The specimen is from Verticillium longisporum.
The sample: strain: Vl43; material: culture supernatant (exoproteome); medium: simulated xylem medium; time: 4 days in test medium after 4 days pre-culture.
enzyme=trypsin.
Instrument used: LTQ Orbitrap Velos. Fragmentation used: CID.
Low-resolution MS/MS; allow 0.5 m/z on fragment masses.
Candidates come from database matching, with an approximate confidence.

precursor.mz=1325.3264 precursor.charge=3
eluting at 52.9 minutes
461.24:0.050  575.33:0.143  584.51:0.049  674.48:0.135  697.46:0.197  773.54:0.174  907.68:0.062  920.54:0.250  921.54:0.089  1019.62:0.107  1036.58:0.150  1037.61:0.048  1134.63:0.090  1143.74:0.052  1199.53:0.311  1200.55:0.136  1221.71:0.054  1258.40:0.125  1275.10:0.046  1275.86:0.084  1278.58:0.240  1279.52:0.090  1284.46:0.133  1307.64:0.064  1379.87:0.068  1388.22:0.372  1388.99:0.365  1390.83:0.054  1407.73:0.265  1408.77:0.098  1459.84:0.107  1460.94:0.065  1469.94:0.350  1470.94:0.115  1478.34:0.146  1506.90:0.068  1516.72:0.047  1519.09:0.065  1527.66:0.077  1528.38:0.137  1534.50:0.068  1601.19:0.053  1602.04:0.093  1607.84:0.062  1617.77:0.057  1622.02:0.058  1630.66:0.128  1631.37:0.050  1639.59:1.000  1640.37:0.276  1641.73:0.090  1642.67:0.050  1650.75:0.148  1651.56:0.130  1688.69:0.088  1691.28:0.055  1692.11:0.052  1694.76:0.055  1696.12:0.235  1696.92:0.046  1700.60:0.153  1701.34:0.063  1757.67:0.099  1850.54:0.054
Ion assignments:
- 461.24: y4
- 575.33: y5
- 584.51: b5
- 674.48: y6
- 697.46: b6
- 773.54: y7
- 907.68: b8
- 920.54: y8
- 921.54: y8 M+1
- 1019.62: y9
- 1036.58: b9
- 1134.63: y10
- 1143.74: y23 2+
- 1199.53: b10
- 1200.55: b10 M+1
- 1221.71: y11
- 1258.40: y26 2+
- 1275.10: b25-H2O 2+
- 1278.58: y12
- 1279.52: y12 M+1
- 1284.46: b25 2+
- 1388.22: y28 2+
- 1390.83: y13-NH3
- 1407.73: y13
- 1408.77: y13 M+1
- 1459.84: b12
- 1460.94: b12 M+1
- 1469.94: y29 2+
- 1478.34: b29 2+
- 1506.90: y14
- 1516.72: b13
- 1527.66: b30 2+
- 1534.50: y30 2+
- 1601.19: b31 2+
- 1607.84: y15
- 1617.77: b14
- 1630.66: y32-H2O 2+ or y32-NH3 2+
- 1639.59: y32 2+
- 1650.75: b32 2+
- 1688.69: b15
- 1694.76: y16
- 1696.12: y33 2+
- 1700.60: b33 2+
- 1757.67: b34 2+
Suggested sequence: LKNDILPLEYPYGTASTTGGSTSTVEGSDVFVVNGQTR (confidence 99%)
Mods: none | Molecular formula: C173H273N45O62 | Theoretical neutral mass: 3972.9593 Da | Backbone bonds with an ion: 22 of 37 | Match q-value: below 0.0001